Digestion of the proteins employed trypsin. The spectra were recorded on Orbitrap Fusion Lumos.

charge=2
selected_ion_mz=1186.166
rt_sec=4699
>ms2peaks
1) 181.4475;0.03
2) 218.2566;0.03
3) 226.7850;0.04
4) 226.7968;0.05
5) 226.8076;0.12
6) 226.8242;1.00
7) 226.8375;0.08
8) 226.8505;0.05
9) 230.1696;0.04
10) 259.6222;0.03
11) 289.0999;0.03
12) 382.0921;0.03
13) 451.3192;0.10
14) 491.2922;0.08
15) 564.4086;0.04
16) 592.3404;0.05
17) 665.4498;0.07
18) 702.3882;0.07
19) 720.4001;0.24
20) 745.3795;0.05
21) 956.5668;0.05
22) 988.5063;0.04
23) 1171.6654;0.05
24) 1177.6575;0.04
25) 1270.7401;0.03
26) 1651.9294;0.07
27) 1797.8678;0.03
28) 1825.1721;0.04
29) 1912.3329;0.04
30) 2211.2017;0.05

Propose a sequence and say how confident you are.
(+304.21)-WTQPGNIVTNGAYTLK(+304.21) (confidence 99%)

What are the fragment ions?
451.3192 (y1), 564.4086 (y2), 665.4498 (y3), 956.5668 (y6), 1171.6654 (y8), 1270.7401 (y9), 1651.9294 (y13), 491.2922 (b1), 592.3404 (b2), 720.4001 (b3), 988.5063 (b6), 702.3882 (b3-H2O), 1177.6575 (parent-NH3 2+)

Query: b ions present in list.
b1, b2, b3 and b6.

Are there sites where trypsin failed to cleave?
Count: 0.

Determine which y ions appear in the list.
y1, y2, y3, y6, y8, y9 and y13.